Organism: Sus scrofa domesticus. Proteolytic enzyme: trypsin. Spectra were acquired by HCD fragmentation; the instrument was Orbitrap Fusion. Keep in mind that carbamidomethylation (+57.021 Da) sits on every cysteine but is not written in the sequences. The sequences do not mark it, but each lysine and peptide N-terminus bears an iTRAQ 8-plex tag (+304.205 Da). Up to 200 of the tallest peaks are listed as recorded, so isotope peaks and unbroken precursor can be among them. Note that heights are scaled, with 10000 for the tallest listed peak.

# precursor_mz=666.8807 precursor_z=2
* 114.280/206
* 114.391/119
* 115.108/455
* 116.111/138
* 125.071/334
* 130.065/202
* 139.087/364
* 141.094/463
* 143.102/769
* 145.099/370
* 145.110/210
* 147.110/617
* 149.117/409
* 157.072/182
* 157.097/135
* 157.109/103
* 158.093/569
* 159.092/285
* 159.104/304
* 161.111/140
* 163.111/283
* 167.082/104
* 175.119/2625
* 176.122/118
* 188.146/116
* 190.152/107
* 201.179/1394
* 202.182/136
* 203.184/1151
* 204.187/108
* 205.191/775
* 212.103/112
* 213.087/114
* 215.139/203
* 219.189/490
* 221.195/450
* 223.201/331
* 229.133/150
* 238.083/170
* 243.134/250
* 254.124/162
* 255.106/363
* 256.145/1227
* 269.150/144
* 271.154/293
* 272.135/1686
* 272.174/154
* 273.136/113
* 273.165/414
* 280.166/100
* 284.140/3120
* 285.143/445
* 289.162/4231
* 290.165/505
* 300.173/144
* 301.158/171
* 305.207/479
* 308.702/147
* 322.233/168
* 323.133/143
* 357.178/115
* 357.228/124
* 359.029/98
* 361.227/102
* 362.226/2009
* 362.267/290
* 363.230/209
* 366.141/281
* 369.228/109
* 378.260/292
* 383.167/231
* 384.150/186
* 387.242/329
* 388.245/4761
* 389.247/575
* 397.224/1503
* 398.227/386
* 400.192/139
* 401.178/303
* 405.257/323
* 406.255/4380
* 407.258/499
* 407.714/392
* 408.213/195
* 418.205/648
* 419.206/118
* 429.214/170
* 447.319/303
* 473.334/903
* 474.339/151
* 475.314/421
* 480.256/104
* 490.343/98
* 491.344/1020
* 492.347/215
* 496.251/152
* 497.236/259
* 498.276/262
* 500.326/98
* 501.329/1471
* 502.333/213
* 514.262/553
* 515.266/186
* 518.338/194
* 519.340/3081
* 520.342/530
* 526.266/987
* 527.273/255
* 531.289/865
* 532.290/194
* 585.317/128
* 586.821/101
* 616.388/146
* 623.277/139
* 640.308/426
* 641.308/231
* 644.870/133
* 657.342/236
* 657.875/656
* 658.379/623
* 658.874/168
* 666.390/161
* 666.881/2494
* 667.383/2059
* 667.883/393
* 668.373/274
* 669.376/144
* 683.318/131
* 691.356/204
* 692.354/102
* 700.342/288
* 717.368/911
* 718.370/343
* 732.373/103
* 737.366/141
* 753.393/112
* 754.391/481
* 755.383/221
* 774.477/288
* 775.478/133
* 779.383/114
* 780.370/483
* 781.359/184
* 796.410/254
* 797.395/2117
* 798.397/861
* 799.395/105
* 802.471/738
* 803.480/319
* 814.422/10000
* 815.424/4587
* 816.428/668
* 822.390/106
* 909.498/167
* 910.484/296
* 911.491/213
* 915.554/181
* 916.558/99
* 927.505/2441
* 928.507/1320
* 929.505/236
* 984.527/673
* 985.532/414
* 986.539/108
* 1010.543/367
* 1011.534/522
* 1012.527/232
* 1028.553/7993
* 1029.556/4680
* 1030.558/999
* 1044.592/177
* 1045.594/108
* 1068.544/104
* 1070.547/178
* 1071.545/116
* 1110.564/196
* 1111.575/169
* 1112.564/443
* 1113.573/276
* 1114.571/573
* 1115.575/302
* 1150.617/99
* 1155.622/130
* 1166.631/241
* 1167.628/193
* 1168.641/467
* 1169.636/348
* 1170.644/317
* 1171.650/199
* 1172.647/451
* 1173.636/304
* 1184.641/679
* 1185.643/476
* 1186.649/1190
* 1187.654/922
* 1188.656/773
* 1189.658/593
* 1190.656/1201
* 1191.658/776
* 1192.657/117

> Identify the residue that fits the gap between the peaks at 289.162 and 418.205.
It works out to 129.043, which fits glutamate (E) (residue mass 129.043).

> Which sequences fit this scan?
TIPWLENR, firm, 99%

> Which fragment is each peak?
[(175.12, "y1"), (289.16, "y2"), (418.21, "y3"), (531.29, "y4"), (717.37, "y5"), (814.42, "y6"), (407.71, "y6^2"), (927.51, "y7"), (406.26, "b1"), (519.34, "b2"), (802.47, "b4"), (915.55, "b5"), (157.11, "y1-18"), (158.09, "y1-17"), (272.14, "y2-17"), (400.19, "y3-18"), (401.18, "y3-17"), (514.26, "y4-17"), (700.34, "y5-17"), (796.41, "y6-18"), (797.40, "y6-17"), (909.50, "y7-18"), (910.48, "y7-17"), (501.33, "b2-18"), (491.34, "a2"), (774.48, "a4"), (657.88, "parent-18^2"), (666.88, "parent^2"), (215.14, "internal LE-28"), (243.13, "internal LE"), (256.15, "internal PW-28"), (272.17, "internal WL-28"), (284.14, "internal PW"), (300.17, "internal WL"), (357.18, "internal LEN"), (397.22, "internal IPW"), (429.21, "internal WLE"), (526.27, "internal PWLE"), (640.31, "internal PWLEN"), (159.09, "imm W"), (115.11, "reporter ion"), (116.11, "reporter ion"), (176.12, "y1 iso1"), (273.14, "y2-17 iso1"), (285.14, "internal PW iso1"), (290.17, "y2 iso1"), (398.23, "internal IPW iso1"), (407.26, "b1 iso1"), (408.21, "y6^2 iso1"), (419.21, "y3 iso1"), (492.35, "a2 iso1"), (502.33, "b2-18 iso1"), (515.27, "y4-17 iso1"), (520.34, "b2 iso1"), (527.27, "internal PWLE iso1"), (532.29, "y4 iso1"), (641.31, "internal PWLEN iso1"), (658.38, "parent-18^2 iso1"), (667.38, "parent^2 iso1"), (667.88, "parent^2 iso2"), (718.37, "y5 iso1"), (775.48, "a4 iso1"), (798.40, "y6-17 iso1"), (799.40, "y6-17 iso2"), (803.48, "b4 iso1"), (815.42, "y6 iso1"), (816.43, "y6 iso2"), (911.49, "y7-17 iso1"), (916.56, "b5 iso1"), (928.51, "y7 iso1"), (929.51, "y7 iso2")]

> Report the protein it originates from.
Alpha-actinin-1 (A0A8D0Z9E8), residues 323 to 330 (other genes whose proteins hold it: 30).

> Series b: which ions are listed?
b1, b2, b4 and b5.

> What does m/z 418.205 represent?
Identity of m/z 418.205: y3 - the last 3 residues (ENR), charge 1+.